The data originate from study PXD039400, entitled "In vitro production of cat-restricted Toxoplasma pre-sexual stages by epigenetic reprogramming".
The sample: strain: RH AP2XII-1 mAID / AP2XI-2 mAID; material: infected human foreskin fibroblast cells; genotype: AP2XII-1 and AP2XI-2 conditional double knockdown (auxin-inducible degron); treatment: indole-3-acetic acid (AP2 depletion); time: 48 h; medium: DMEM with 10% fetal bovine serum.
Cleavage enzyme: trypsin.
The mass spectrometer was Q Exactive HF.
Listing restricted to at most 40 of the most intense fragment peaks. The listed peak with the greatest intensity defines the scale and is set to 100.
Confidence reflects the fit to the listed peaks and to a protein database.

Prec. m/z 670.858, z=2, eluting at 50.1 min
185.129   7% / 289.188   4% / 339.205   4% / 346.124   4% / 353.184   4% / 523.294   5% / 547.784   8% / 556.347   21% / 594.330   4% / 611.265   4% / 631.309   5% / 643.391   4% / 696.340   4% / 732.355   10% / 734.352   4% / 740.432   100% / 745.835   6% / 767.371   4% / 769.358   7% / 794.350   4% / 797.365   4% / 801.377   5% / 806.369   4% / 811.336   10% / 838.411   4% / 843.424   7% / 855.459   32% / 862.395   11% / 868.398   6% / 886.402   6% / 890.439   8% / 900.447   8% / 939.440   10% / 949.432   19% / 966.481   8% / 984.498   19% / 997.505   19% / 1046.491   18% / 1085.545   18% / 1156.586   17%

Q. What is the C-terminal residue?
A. Lysine, written K.

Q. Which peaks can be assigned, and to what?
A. 289.19 -> y(3), 556.35 -> y(6), 740.43 -> y(8), 855.46 -> y(9), 984.50 -> y(10), 1085.55 -> y(11), 1156.59 -> y(12), 185.13 -> b(2), 339.21 -> b(4)-H2O, 346.12 -> internal TED, 353.18 -> internal PSPA

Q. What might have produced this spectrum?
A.
1. LAATEDPSPAVAAK, 99%

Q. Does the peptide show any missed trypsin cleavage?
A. No missed cleavages.

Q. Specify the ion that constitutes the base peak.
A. m/z 740.432: y(8), the last 8 residues (PSPAVAAK), charge 1+.

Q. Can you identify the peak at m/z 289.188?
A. m/z: 289.188 | Ion: y(3) | Description: the last 3 residues (AAK), charge 1+